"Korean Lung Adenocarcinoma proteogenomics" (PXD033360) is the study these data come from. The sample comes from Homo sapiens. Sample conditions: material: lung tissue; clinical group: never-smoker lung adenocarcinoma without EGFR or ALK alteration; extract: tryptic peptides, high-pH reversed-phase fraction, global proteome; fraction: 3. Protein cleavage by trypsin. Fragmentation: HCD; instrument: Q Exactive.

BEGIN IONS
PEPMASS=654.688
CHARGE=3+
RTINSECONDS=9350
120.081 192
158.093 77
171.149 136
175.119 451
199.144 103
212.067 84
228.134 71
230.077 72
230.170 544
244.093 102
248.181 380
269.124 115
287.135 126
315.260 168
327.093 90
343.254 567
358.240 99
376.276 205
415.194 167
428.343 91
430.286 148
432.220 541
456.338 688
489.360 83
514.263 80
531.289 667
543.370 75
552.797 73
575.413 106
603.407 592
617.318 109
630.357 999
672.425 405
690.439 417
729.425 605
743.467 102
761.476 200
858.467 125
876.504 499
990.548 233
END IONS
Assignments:
ion	m/z
y1 +R	175.119
y4 +GAE	432.220
y5 +V	531.289
y6 +V	630.357
y7 +V	729.425
y8 +E	858.467
b1 +[+229.1629]-L	343.254
b2 +L	456.338
b3 +F	603.407
b4 +S	690.439
b5 +A	761.476
b6 +D	876.504
b7 +N	990.548
y1-NH3	158.093
y2-NH3	287.135
y4-NH3	415.194
y5-NH3	514.263
b4-H2O	672.425
b5-H2O	743.467
a1	315.260
a2	428.343
a3	575.413
internal-VV-CO	171.149
internal-VV	199.144
internal-VGA	228.134
internal-DN	230.077
internal-NE	244.093
imm. F	120.081
tag ion	230.170
Sequences that fit:
  [+229.1629]-LLFSADNNEVVVGAER [99%]
Mods: a TMT 6/10/11-plex tag on the N-terminus | Elemental formula: C83[13C]4H141N22[15N]O28 | Theoretical neutral mass: 1961.0421 Da | Bonds covered: 13 of 15 | Species: Homo sapiens | Observed mass: 1961.042 Da